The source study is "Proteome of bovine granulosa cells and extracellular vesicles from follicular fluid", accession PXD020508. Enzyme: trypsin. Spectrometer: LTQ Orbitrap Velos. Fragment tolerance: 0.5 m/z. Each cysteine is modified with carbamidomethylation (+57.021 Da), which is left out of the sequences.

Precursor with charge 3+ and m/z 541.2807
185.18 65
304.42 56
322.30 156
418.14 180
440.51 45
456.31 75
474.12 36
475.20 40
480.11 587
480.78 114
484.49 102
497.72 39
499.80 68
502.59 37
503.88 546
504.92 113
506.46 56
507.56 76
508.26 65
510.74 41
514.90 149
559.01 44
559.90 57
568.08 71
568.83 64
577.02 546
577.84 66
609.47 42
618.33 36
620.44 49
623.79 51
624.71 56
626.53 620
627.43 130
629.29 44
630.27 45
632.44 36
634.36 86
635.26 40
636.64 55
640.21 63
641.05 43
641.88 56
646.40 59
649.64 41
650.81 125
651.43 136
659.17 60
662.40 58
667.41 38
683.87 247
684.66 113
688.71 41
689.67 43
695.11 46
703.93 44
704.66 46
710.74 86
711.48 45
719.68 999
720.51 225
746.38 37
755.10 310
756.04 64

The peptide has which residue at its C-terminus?
Arginine, written R.

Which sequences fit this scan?
- LAADVGKSGSEREFR (prob. 99%)

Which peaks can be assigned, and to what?
y13++ 719.68, y11++ 626.53, y13+++ 480.11, y10++ 577.02, y14+++ 503.88, y14++ 755.10, y12++ 683.87, y11+++ 418.14, y2 322.30, b13++ 650.81, y8++ 484.49, b2 185.18